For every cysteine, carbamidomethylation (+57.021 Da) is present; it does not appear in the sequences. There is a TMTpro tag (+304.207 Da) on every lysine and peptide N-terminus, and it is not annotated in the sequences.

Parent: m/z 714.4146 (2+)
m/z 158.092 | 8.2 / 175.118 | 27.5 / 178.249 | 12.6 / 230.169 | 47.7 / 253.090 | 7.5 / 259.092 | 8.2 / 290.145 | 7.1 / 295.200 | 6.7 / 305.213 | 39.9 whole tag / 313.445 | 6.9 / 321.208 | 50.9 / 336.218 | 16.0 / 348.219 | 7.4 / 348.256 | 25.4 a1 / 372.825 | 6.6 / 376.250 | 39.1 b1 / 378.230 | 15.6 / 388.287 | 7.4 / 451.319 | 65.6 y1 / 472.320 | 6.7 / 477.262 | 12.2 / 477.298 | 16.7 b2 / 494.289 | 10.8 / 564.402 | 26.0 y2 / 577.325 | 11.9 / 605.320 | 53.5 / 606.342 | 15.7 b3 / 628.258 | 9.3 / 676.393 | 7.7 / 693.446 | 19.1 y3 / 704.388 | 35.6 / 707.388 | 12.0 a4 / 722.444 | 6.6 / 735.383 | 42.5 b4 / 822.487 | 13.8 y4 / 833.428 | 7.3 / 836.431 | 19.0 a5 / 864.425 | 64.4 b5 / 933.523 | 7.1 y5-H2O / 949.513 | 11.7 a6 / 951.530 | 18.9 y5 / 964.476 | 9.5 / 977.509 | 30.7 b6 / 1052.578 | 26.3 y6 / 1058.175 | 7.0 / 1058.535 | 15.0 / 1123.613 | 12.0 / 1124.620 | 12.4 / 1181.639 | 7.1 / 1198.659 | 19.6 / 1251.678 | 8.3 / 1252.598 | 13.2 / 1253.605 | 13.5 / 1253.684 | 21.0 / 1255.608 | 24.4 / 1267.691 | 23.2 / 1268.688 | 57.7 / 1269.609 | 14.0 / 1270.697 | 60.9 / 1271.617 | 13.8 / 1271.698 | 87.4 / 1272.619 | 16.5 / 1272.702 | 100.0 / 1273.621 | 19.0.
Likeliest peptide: ATEEELK, more likely than not; else AETEELK, less likely; else AETEEIK, less likely
Observed mass: 1426.815 Da

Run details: The biological material was derived from Homo sapiens. The study asks whether the natural product sanglifehrin A, which targets the collagen chaperone cyclophilin B, reduces collagen secretion by activated myofibroblasts. The secreted proteins of TGF-beta1-stimulated IMR-90 lung fibroblasts, with and without sanglifehrin A, were profiled by TMT-labelled quantitative proteomics. Each run holds a fraction of one multiplexed pool. Sample details: strain: IMR-90; material: lung fibroblast culture supernatant (secretome); method: TMT multiplexed, Orbitrap Fusion Lumos; extract: tryptic peptides. Proteolysis was carried out with trypsin.